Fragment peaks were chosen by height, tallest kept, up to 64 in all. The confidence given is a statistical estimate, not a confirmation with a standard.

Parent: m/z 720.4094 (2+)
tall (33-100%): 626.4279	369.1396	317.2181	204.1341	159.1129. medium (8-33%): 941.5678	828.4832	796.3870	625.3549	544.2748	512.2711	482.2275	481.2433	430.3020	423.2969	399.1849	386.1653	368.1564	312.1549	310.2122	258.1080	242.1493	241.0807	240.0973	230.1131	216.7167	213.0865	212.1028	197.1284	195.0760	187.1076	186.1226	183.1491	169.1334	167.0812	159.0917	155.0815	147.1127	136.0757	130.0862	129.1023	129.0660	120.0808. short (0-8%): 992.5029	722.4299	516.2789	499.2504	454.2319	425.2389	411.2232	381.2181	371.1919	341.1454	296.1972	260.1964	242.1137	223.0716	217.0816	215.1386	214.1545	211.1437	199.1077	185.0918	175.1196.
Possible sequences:
  QEQLISDPVLLGK 0.99
Modified residues: none
Chemical formula: C64H110N16O21
Calculated monoisotopic mass: 1438.8031 Da
Precursor mass error: +0.8 ppm
Bonds covered: 9 of 12
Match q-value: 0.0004
Measured neutral mass: 1438.804 Da
Order not shown by the fragments: Q1-E2, S6-D7, P8-V9
Fragment assignments: y1-18 = 129.10; y1-17 = 130.09; y1 = 147.11; int(PV-28) = 169.13; int(DP-28) = 185.09; y2-18 = 186.12; y2-17 = 187.11; int(PV) = 197.13; y2 = 204.13; int(DP) = 213.09; int(QL-28) = 214.15; a2 = 230.11; b2-18 = 240.10; b2-17 = 241.08; int(QL) = 242.15; b2 = 258.11; int(PVL) = 310.21; int(DPV) = 312.15; y3 = 317.22; b3-18 = 368.16; b3-17 = 369.14; int(EQL) = 371.19; b3 = 386.17; int(SDPV) = 399.18; int(PVLL) = 423.30; int(DPVL) = 425.24; y4 = 430.30; b4-18 = 481.24; b4-17 = 482.23; b4 = 499.25; y6 = 626.43; b7-18 = 796.39; y8 = 828.48; y9 = 941.57; b9-18 = 992.50

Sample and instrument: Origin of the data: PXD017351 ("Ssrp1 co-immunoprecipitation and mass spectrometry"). Organism of origin: Mus musculus. Conditions of this sample: strain: E14 embryonic stem cells; material: cells; treatment: bait: 3HA-Ssrp1; extract: anti-HA immunoprecipitation. Protein digestion was performed with trypsin. Run on Q Exactive, fragmented with HCD.